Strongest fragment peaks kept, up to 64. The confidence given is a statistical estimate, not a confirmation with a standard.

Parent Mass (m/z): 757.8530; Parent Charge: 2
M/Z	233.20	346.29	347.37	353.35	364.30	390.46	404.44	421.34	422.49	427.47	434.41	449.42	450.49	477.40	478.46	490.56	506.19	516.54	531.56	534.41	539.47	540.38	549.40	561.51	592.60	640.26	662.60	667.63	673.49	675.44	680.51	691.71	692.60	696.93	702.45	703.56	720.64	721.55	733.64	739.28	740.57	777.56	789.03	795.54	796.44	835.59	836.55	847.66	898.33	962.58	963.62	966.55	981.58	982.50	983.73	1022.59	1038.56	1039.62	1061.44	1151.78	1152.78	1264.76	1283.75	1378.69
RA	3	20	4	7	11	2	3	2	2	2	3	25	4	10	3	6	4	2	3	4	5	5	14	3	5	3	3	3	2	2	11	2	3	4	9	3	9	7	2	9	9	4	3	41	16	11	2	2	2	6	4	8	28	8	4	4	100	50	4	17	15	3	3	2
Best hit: YSLIGWDMDTTGR
Conf.: firm
Mods: none | Explained intensity: 76% | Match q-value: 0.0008 | Protein's organism: Bombyx mori | Measured neutral mass: 1513.691 Da | Order not fixed by the main ion series: Y1-S2, G12-R13
Labelled peaks:
b2-H2O: 233.20
b3-H2O: 346.29
b3: 364.30
y4: 434.41
a4: 449.42
b4: 477.40
b4+i: 478.46
b5-H2O: 516.54
b5: 534.41
y5: 549.40
y6: 680.51
a6: 692.60
b6-H2O: 702.45
b6-H2O+i: 703.56
b6: 720.64
y7-H2O: 777.56
y7: 795.54
y7+i: 796.44
b7: 835.59
b7+i: 836.55
b8: 966.55
y8: 981.58
y8+i: 982.50
y9: 1038.56
y9+i: 1039.62
y10: 1151.78
y10+i: 1152.78
y11: 1264.76
b11: 1283.75

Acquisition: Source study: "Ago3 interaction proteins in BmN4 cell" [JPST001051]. Taxon: Bombyx mori. enzyme=trypsin. Spectra were acquired by CID fragmentation; the instrument was LTQ Orbitrap Velos. Fragment m/z values are accurate only to about 0.5.